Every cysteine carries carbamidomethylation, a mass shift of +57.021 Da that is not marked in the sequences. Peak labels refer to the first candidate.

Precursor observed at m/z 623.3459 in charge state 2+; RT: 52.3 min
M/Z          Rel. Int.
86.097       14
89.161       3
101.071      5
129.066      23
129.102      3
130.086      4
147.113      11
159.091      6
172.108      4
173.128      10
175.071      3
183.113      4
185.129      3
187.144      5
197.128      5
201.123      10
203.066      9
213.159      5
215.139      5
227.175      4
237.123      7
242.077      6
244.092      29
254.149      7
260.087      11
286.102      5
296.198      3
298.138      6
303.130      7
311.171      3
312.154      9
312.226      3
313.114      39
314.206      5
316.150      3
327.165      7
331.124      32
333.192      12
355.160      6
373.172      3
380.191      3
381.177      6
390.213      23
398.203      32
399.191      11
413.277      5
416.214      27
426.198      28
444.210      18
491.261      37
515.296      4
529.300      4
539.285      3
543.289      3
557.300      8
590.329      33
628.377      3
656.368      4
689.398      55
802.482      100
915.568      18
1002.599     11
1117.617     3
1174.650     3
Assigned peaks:
86.097 Imm-L/I
101.071 a2
129.066 b2
129.102 y1-H2O
130.086 y1-NH3
147.113 y1
159.091 Imm-W
173.128 int. SI-CO
175.071 int. DS-CO
183.113 int. SI-H2O
201.123 int. SI
203.066 int. DS
213.159 int. IV
227.175 int. II
242.077 int. GDS-H2O
244.092 b3
260.087 int. GDS
296.198 int. SII-H2O
298.138 int. DSI-H2O
303.130 a4
312.226 int. IVV
313.114 b4-H2O
314.206 int. SII
316.150 int. DSI
331.124 b4
333.192 y2
373.172 int. GDSI
390.213 y3
413.277 int. SIIV
416.214 a5
426.198 b5-H2O
444.210 b5
491.261 y4
539.285 b6-H2O
590.329 y5
689.398 y6
802.482 y7
915.568 y8
1002.599 y9
1117.617 y10
1174.650 y11
Peptide call: AGDSIIVVTGWK (confidence 99%)
Modified residues: none; Calculated mass: 1244.6765 Da; Error: +0.6 ppm; Intensity explained: 81%; Cleavages seen: 11 of 11; From protein: Pyruvate kinase (PSYICH_LOCUS8214, A0A9P0GF63); Order not shown by the fragments: none

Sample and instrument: Species sampled: Psylliodes chrysocephalus. Conditions of this sample: material: whole body, adult females (pool of 4). enzyme=trypsin. Acquired on Q Exactive with HCD.